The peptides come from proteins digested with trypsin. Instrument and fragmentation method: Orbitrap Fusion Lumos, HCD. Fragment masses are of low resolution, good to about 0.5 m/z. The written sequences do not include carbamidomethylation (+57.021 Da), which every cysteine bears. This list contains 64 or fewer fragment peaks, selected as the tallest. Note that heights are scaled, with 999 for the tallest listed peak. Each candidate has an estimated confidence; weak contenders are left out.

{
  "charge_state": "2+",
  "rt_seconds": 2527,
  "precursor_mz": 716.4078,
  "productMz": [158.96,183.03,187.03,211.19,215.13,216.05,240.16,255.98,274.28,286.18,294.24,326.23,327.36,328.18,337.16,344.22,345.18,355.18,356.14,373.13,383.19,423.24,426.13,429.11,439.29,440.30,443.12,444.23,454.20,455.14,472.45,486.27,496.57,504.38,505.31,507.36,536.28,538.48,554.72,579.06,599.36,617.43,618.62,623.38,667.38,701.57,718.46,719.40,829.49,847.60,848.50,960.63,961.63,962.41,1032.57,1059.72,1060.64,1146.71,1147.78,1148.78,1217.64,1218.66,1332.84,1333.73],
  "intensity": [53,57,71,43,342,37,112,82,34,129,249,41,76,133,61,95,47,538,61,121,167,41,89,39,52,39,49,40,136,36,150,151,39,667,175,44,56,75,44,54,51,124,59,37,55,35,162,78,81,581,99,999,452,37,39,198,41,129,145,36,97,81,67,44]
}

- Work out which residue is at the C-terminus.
  Residue: lysine (K).

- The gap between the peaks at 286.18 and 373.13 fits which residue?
  Measured gap 86.95 versus residue mass 87.03: a match to serine (S).

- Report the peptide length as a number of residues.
  13 residues.

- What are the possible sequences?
  VDASVIETLPIFK (0.99)

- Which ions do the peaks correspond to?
  960.63 y8 | 504.38 y4 | 847.60 y7 | 355.18 b4-H2O | 961.63 y8 iso1 | 215.13 b2 | 294.24 y2 | 1059.72 y9 | 505.31 y4 iso1 | 718.46 y6 | 486.27 y4-H2O | 454.20 b5-H2O | 1146.71 y10 | 286.18 b3 | 617.43 y5 | 373.13 b4 | 848.50 y7 iso1 | 1217.64 y11 | 1218.66 y11 iso1 | 829.49 y7-H2O | 719.40 y6 iso1 | 1332.84 y12 | 618.62 y5 iso1 | 599.36 y5-H2O | 1333.73 y12 iso1 | 1060.64 y9 iso1 | 455.14 b5-H2O iso1

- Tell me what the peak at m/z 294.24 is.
  You are looking at y2 at m/z 294.24, which corresponds to the last 2 residues (FK), charge 1+.

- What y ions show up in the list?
  y2, y4, y5, y6, y7, y8, y9, y10, y11 and y12.